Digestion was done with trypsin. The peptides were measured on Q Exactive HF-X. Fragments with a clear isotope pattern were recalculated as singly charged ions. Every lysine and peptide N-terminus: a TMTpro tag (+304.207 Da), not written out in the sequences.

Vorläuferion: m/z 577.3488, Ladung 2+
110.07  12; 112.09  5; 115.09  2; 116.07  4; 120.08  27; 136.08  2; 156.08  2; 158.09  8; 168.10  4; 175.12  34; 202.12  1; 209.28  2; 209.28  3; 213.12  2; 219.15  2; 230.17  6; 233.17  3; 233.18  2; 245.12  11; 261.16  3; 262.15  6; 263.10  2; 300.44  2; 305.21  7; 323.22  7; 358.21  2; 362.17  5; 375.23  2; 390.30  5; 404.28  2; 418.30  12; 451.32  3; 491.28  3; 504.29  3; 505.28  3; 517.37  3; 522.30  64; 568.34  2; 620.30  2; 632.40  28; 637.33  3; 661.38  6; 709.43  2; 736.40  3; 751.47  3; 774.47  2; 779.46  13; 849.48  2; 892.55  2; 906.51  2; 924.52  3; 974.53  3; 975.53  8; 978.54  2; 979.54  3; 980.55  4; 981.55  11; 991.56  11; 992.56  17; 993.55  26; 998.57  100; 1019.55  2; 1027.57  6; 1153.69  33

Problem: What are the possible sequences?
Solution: LVDFLSR
Estimated probability: 0.99

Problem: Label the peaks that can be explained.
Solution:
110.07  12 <?>; 112.09  5 <imm. R-NH3>; 115.09  2 <?>; 116.07  4 <?>; 120.08  27 <imm. F>; 136.08  2 <?>; 156.08  2 <?>; 158.09  8 <y1-NH3>; 168.10  4 <?>; 175.12  34 <y1>; 202.12  1 <?>; 209.28  2 <?>; 209.28  3 <?>; 213.12  2 <?>; 219.15  2 <?>; 230.17  6 <?>; 233.17  3 <int(FL-CO)>; 233.18  2 <?>; 245.12  11 <y2-NH3>; 261.16  3 <int(FL)>; 262.15  6 <y2>; 263.10  2 <int(DF)>; 300.44  2 <?>; 305.21  7 <cleaved tag>; 323.22  7 <?>; 358.21  2 <y3-NH3>; 362.17  5 <int(VDF)>; 375.23  2 <y3>; 390.30  5 <a1>; 404.28  2 <?>; 418.30  12 <b1>; 451.32  3 <?>; 491.28  3 <?>; 504.29  3 <y4-H2O>; 505.28  3 <y4-NH3>; 517.37  3 <b2>; 522.30  64 <y4>; 568.34  2 <p-H2O^2>; 620.30  2 <y5-NH3>; 632.40  28 <b3>; 637.33  3 <y5>; 661.38  6 <?>; 709.43  2 <?>; 736.40  3 <y6>; 751.47  3 <a4>; 774.47  2 <?>; 779.46  13 <b4>; 849.48  2 <?>; 892.55  2 <b5>; 906.51  2 <?>; 924.52  3 <?>; 974.53  3 <?>; 975.53  8 <?>; 978.54  2 <?>; 979.54  3 <?>; 980.55  4 <?>; 981.55  11 <?>; 991.56  11 <?>; 992.56  17 <?>; 993.55  26 <?>; 998.57  100 <?>; 1019.55  2 <?>; 1027.57  6 <?>; 1153.69  33 <p>

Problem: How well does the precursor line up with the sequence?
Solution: The theoretical m/z is 577.3487, which gives an error of +0.3 ppm.

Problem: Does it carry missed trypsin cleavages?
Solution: There are none.

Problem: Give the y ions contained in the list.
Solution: y1, y2, y3, y4, y5 and y6.